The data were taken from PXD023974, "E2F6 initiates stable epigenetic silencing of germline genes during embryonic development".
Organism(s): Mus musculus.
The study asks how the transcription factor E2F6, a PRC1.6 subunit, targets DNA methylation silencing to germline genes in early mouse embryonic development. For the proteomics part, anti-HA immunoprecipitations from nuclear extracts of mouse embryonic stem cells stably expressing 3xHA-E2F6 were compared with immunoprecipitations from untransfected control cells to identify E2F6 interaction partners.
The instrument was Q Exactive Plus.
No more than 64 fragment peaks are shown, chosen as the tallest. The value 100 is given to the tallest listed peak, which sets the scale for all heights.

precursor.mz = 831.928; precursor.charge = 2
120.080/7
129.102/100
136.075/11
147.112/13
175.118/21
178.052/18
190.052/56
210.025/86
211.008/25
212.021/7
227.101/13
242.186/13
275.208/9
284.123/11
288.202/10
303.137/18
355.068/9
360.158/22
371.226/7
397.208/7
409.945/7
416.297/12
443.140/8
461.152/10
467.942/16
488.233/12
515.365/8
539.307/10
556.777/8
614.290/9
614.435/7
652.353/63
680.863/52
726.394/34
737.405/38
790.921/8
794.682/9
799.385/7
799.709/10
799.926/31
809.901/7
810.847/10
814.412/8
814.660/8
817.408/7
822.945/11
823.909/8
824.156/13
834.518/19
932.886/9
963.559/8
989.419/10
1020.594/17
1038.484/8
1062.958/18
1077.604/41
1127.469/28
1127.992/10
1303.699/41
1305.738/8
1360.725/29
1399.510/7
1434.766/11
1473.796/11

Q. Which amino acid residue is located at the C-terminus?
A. R = arginine.

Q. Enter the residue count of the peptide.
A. A total of 15 residues.

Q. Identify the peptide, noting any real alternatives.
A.
  (ac)-M(ox)LGPEGGEGYVVKLR	secure, 99%

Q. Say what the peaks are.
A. 175.118 -> y1 | 288.202 -> y2 | 416.297 -> y3 | 515.365 -> y4 | 614.435 -> y5 | 834.518 -> y7 | 963.559 -> y8 | 1077.604 -> y10 | 539.307 -> y10++ | 1303.699 -> y12 | 652.353 -> y12++ | 1360.725 -> y13 | 680.863 -> y13++ | 1473.796 -> y14 | 737.405 -> y14++ | 190.052 -> b1 | 303.137 -> b2 | 360.158 -> b3 | 799.926 -> precursor-CH4SO++ | 227.101 -> PE internal | 242.186 -> KL internal | 284.123 -> GPE internal | 397.208 -> LGPE internal | 136.075 -> Y immonium

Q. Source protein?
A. Heterogeneous nuclear ribonucleoprotein F (Hnrnpf, Q9Z2X1), residues 2 to 16.